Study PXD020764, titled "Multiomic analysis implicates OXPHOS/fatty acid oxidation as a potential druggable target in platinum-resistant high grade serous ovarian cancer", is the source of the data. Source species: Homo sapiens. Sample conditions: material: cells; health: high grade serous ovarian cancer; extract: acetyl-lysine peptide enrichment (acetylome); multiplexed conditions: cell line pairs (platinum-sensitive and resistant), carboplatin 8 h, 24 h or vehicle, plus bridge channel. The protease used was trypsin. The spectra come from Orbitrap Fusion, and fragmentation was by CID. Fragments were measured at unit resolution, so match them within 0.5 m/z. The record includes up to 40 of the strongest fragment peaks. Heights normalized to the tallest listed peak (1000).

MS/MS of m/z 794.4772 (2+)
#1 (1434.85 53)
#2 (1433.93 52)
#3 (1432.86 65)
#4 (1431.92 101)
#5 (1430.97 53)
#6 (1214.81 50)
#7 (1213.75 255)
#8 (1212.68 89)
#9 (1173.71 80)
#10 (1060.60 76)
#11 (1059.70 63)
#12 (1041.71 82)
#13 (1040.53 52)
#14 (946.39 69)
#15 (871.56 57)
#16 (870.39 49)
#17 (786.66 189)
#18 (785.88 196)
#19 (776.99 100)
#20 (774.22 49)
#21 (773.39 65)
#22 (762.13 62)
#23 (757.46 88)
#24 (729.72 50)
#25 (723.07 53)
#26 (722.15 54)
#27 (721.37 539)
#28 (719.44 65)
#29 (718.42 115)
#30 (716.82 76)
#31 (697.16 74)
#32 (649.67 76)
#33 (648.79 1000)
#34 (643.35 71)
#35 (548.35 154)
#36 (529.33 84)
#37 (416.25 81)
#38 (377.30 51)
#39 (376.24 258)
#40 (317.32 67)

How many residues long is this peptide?
It contains 10 residues.

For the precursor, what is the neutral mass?
By the relation M = (m/z − 1.00728) × 2, M is 1586.940 Da.

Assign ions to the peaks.
376.24,y1
548.35,y3
718.42,y4
1059.70,y7
317.32,b1
416.25,b2
529.33,b3
643.35,b4
757.46,b5
870.39,b6
1040.53,b7
1212.68,b9
377.30,y1 13C
719.44,y4 13C

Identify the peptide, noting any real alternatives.
- [TMT6plex]-SVLNNLK[Acetyl]GDK[TMT6plex] 99%